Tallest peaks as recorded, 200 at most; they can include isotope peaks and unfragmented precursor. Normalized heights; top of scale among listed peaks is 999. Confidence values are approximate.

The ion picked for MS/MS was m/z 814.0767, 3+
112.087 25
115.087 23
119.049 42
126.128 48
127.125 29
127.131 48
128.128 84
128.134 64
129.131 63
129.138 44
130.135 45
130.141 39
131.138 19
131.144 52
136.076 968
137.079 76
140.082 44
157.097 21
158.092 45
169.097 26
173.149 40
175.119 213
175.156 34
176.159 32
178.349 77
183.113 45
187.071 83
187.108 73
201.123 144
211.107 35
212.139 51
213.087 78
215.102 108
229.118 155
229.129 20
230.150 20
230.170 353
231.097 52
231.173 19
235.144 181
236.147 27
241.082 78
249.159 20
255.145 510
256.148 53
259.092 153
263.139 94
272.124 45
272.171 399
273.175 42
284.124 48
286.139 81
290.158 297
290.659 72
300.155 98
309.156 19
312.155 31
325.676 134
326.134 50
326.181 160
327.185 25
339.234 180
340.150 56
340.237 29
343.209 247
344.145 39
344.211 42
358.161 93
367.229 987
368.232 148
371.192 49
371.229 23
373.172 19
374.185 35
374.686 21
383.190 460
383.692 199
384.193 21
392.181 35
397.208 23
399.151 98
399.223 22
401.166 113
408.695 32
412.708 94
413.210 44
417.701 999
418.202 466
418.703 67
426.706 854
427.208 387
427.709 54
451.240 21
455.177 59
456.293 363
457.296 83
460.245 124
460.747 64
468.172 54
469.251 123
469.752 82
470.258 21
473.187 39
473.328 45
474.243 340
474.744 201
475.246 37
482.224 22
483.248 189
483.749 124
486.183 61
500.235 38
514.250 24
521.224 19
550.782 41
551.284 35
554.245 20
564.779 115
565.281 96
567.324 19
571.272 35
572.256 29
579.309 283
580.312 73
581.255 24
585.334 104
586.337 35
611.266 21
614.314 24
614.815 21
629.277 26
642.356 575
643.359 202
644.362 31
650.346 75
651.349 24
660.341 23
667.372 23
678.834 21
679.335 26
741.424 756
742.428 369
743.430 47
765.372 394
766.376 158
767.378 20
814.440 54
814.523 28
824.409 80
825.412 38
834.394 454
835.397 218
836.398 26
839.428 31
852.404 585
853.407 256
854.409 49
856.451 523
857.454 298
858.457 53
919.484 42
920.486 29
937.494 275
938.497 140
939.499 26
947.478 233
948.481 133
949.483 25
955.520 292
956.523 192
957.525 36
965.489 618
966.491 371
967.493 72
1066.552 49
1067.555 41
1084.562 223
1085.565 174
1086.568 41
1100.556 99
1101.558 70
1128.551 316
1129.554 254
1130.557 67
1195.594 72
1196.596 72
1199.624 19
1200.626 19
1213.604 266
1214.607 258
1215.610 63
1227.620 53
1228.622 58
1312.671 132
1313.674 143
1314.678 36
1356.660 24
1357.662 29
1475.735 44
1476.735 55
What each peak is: 175.119 = y1, 272.171 = y2, 343.209 = y3, 456.293 = y4, 585.334 = y5, 642.356 = y6, 741.424 = y7, 856.451 = y8, 955.520 = y9, 1084.562 = y10, 1213.604 = y11, 1312.671 = y12, 1475.735 = y13, 367.229 = b1, 579.309 = b3, 290.158 = b3^2, 650.346 = b4, 325.676 = b4^2, 765.372 = b5, 383.190 = b5^2, 852.404 = b6, 426.706 = b6^2, 965.489 = b7, 483.248 = b7^2, 1128.551 = b8, 564.779 = b8^2, 1227.620 = b9, 614.314 = b9^2, 1356.660 = b10, 678.834 = b10^2, 158.092 = y1-NH3, 255.145 = y2-NH3, 326.181 = y3-NH3, 567.324 = y5-H2O, 839.428 = y8-NH3, 1066.552 = y10-H2O, 1195.594 = y11-H2O, 374.185 = b5-H2O^2, 834.394 = b6-H2O, 417.701 = b6-H2O^2, 947.478 = b7-H2O, 474.243 = b7-H2O^2, 339.234 = a1, 824.409 = a6, 937.494 = a7, 1100.556 = a8, 1199.624 = a9, 157.097 = int(VG), 169.097 = int(AP), 183.113 = int(SL-H2O), 187.071 = int(DA), 187.108 = int(VD-CO), 201.123 = int(SL), 211.107 = int(VE-H2O), 213.087 = int(PD), 215.102 = int(VD), 229.118 = int(VE), 231.097 = int(EE-CO), 235.144 = int(YV-CO), 241.082 = int(EE-H2O), 259.092 = int(EE), 263.139 = int(YV), 272.124 = int(DVG), 284.124 = int(PDA), 286.139 = int(VGE), 300.155 = int(GEI), 326.134 = int(EVD-H2O), 340.150 = int(VEE-H2O), 344.145 = int(EVD), 358.161 = int(VEE), 371.192 = int(VDVG), 392.181 = int(YVE), 399.151 = int(PDAD), 399.223 = int(VGEI), 401.166 = int(DVGE), 473.187 = int(EEVD), 486.183 = int(PDADS), 521.224 = int(YVEE), 112.087 = imm(R-NH3), 136.076 = imm(Y), 230.170 = cleaved tag, 126.128 = reporter, 127.125 = reporter, 127.131 = reporter, 128.128 = reporter, 128.134 = reporter, 129.131 = reporter, 129.138 = reporter, 130.135 = reporter, 130.141 = reporter, 131.138 = reporter, 131.144 = reporter, 137.079 = imm(Y) 13C, 231.173 = cleaved tag 13C, 236.147 = int(YV-CO) 13C, 256.148 = y2-NH3 13C, 273.175 = y2 13C, 290.659 = b3^2 13C, 327.185 = y3-NH3 13C, 340.237 = a1 13C, 344.211 = y3 13C, 368.232 = b1 13C, 374.686 = b5-H2O^2 13C, 383.692 = b5^2 13C, 384.193 = b5^2 13C2, 418.202 = b6-H2O^2 13C, 418.703 = b6-H2O^2 13C2, 427.208 = b6^2 13C, 427.709 = b6^2 13C2, 457.296 = y4 13C, 474.744 = b7-H2O^2 13C, 475.246 = b7-H2O^2 13C2, 483.749 = b7^2 13C, 565.281 = b8^2 13C, 580.312 = b3 13C, 586.337 = y5 13C, 614.815 = b9^2 13C, 643.359 = y6 13C, 644.362 = y6 13C2, 651.349 = b4 13C, 679.335 = b10^2 13C, 742.428 = y7 13C, 743.430 = y7 13C2, 766.376 = b5 13C, 767.378 = b5 13C2, 825.412 = a6 13C, 835.397 = b6-H2O 13C, 836.398 = b6-H2O 13C2, 853.407 = b6 13C, 854.409 = b6 13C2, 857.454 = y8 13C, 858.457 = y8 13C2, 938.497 = a7 13C, 939.499 = a7 13C2, 948.481 = b7-H2O 13C, 949.483 = b7-H2O 13C2, 956.523 = y9 13C, 957.525 = y9 13C2, 966.491 = b7 13C, 967.493 = b7 13C2, 1067.555 = y10-H2O 13C, 1085.565 = y10 13C, 1086.568 = y10 13C2, 1101.558 = a8 13C, 1129.554 = b8 13C, 1130.557 = b8 13C2, 1196.596 = y11-H2O 13C, 1200.626 = a9 13C, 1214.607 = y11 13C, 1215.610 = y11 13C2, 1228.622 = b9 13C, 1313.674 = y12 13C, 1314.678 = y12 13C2, 1357.662 = b10 13C, 1476.735 = y13 13C
Best hit: [+229.1629]-HPDADSLYVEEVDVGEIAPR [confident]
Elemental formula: C104[13C]4H167N26[15N]O37 | Theoretical neutral mass: 2439.2121 Da | Precursor error: -1.6 ppm | Bond coverage: 18 of 19 | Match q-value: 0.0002 | Protein's organism: Homo sapiens | Observed mass: 2439.208 Da

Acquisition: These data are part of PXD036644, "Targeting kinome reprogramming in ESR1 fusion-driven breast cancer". Organisms in this study: Homo sapiens and Mus musculus. Recorded for this sample: material: patient-derived xenograft tumor; clinical group: ER-positive breast cancer; fraction: 05. Cleavage enzyme: trypsin. These are HCD spectra acquired on LTQ Orbitrap.